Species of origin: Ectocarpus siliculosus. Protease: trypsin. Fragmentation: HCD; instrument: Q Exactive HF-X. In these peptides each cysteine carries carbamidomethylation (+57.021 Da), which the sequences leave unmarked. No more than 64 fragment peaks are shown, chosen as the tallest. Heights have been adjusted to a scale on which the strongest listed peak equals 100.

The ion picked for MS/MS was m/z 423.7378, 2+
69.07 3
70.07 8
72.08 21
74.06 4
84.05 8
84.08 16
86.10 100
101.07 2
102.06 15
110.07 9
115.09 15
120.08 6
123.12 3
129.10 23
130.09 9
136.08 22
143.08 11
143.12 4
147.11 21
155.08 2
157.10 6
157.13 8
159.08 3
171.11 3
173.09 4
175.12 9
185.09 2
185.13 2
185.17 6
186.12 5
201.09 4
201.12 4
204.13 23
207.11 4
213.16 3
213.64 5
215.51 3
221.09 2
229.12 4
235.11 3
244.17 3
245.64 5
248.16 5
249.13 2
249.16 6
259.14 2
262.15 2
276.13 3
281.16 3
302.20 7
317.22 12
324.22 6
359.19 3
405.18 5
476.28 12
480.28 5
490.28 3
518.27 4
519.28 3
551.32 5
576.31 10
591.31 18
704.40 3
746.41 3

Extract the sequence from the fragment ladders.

For precursor m/z 423.7378 and charge 2+: neutral mass 845.461 Da.

The y series is read from the C-terminus and starts from water plus a proton (19.018):
y1 175.12: +156.10 = R
y 476.28: +301.16 = residues not identified by this step
y 591.31: +115.03 = D
y 704.40: +113.09 = L/I
Subtracting the last y ion from MH+: 142.07 = a gap consistent with A + A

That gives [142.07 Da]LD[301.16 Da]R; these steps do not settle the rest. Leu and Ile weigh the same, so both are written L.

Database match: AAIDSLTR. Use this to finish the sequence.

AA accounts for the 142.07 gap (calc. 142.074).
SLT accounts for the 301.16 gap (calc. 301.164).
Whole peptide: calculated 845.461 Da, measured 845.461.

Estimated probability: 95%
Assignments: imm(T) (74.06); imm(L/I) (86.10); a2 (115.09); b2 (143.08); y1 (175.12); y2-NH3 (259.14); y4 (476.28); y5 (591.31); y6 (704.40)